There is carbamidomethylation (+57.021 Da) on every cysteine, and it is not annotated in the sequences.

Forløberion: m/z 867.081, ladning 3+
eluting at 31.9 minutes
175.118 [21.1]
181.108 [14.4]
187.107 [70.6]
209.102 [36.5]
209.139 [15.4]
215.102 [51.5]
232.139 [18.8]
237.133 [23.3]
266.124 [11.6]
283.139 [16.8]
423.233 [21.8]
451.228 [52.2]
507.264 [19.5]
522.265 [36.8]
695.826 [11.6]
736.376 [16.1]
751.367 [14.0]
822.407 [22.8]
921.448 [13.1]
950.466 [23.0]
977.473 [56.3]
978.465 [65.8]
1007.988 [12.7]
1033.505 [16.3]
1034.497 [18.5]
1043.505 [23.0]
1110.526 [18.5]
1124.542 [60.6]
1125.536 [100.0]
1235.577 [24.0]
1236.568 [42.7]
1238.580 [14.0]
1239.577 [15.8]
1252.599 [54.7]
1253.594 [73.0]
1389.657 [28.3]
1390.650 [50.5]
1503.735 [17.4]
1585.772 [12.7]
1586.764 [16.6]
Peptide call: DVVHATQAQM[Oxidation]LHQFGGE[Methyl]NVFQGR
Reliability: medium
Other possibilities: -
Annotated peaks:
175.118 [21.1] y1
181.108 [14.4] internal HA-CO
187.107 [70.6] a2
209.102 [36.5] internal HA
209.139 [15.4] internal VH-CO
215.102 [51.5] b2
232.139 [18.8] y2
237.133 [23.3] internal VH
266.124 [11.6] internal HQ
283.139 [16.8] unassigned
423.233 [21.8] a4
451.228 [52.2] b4
507.264 [19.5] y4
522.265 [36.8] b5
695.826 [11.6] unassigned
736.376 [16.1] unassigned
751.367 [14.0] b7
822.407 [22.8] b8
921.448 [13.1] unassigned
950.466 [23.0] b9
977.473 [56.3] y9
978.465 [65.8] unassigned
1007.988 [12.7] unassigned
1033.505 [16.3] b10-CH4SO
1034.497 [18.5] unassigned
1043.505 [23.0] unassigned
1110.526 [18.5] unassigned
1124.542 [60.6] y10
1125.536 [100.0] unassigned
1235.577 [24.0] y11-NH3
1236.568 [42.7] unassigned
1238.580 [14.0] unassigned
1239.577 [15.8] unassigned
1252.599 [54.7] y11
1253.594 [73.0] y11+i
1389.657 [28.3] y12
1390.650 [50.5] unassigned
1503.735 [17.4] unassigned
1585.772 [12.7] y14-CH4SO
1586.764 [16.6] y14-CH4SO+i

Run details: Taxonomy: Flavobacterium johnsoniae UW101. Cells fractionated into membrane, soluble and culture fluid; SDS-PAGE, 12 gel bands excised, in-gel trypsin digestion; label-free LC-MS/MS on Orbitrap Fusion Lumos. Recorded for this sample: strain: UW101; material: soluble fraction; extract: SDS-PAGE gel bands, trypsin digest. The enzyme used for digestion was trypsin. The spectra were recorded on Orbitrap Fusion Lumos.